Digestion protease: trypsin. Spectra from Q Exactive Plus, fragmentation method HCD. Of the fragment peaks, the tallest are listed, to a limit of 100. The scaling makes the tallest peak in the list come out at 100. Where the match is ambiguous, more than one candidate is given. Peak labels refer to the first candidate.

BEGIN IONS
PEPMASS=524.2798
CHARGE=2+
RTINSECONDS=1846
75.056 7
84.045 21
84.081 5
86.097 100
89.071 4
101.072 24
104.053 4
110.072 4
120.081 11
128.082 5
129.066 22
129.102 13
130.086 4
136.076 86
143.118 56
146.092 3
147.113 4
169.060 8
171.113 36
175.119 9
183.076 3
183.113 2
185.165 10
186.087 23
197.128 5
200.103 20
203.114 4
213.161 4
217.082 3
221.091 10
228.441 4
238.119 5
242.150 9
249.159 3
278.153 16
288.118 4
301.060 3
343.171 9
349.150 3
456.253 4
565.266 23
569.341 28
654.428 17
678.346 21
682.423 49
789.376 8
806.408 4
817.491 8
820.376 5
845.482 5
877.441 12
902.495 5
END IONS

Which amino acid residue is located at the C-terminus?
K (lysine).

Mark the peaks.
  84.045 E-H2O immonium
  84.081 K-NH3 immonium
  86.097 L/I immonium
  101.072 Q immonium
  104.053 M immonium
  129.102 y1-H2O
  130.086 y1-NH3
  143.118 a2
  147.113 y1
  171.113 b2
  242.150 b3
  278.153 y2
  288.118 internal SAE
  565.266 y5
  678.346 y6
  789.376 y7-NH3
  806.408 y7
  877.441 y8

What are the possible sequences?
GLAQISAEMK
Reliability: 0.99

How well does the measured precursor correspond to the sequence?
The mass error is +1.9 ppm, as the calculated m/z is 524.2788.

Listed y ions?
y1, y2, y5, y6, y7 and y8.

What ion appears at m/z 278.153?
m/z 278.153 is due to y2, that is, the last 2 residues (MK), charge 1+.